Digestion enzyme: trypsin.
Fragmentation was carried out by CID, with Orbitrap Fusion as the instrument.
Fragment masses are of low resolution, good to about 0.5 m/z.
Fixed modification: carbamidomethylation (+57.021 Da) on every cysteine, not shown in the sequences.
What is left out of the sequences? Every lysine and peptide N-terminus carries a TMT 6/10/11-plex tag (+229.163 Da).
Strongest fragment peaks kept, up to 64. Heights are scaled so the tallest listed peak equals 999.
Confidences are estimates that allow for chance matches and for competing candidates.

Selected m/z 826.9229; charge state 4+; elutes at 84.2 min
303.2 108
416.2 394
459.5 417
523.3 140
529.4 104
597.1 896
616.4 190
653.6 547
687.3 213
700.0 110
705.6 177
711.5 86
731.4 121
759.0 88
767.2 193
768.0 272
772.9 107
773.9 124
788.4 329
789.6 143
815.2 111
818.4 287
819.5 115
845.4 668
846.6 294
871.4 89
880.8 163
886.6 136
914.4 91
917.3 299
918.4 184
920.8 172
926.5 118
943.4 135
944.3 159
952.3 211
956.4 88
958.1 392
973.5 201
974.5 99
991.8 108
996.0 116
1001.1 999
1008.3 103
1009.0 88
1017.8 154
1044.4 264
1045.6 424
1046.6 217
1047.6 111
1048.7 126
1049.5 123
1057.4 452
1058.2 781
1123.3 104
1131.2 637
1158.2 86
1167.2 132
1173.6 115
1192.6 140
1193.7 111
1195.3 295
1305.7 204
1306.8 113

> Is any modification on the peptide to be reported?
None.

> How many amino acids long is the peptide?
Its length is 28 residues.

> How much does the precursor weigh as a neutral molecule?
Mass (neutral) 3303.662 Da, computed as (m/z − 1.00728) × 4.

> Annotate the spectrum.
303.2 y2; 416.2 y3; 459.5 b6^2; 529.4 y4; 597.1 b8^2; 616.4 y5; 653.6 b9^2; 687.3 b4; 731.4 y6; 773.9 y15^2; 788.4 y7; 818.4 b5; 819.5 b5 M+1; 845.4 y8; 846.6 y8 M+1; 886.6 y17^2; 917.3 b6; 918.4 b6 M+1; 943.4 y18^2; 973.5 y9; 974.5 y9 M+1; 1008.3 b16-H2O^2; 1044.4 y10; 1045.6 b7; 1046.6 b7 M+1; 1057.4 y20^2; 1173.6 y11; 1192.6 b8; 1193.7 b8 M+1; 1305.7 b9; 1306.8 b9 M+1

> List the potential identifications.
NVEDMVQFINNILDGTVEAQGGDSILQR
Certainty: 0.99

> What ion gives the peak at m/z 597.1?
It is b8^2 at m/z 597.1: the first 8 residues (NVEDMVQF), charge 2+.

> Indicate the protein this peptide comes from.
Protein disulfide-isomerase TMX3 (TMX3, Q96JJ7), residues 328 to 355.

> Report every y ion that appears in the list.
y2, y3, y4, y5, y6, y7, y8, y9, y10, y11, y15, y17, y18 and y20.

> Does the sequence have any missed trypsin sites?
There are none.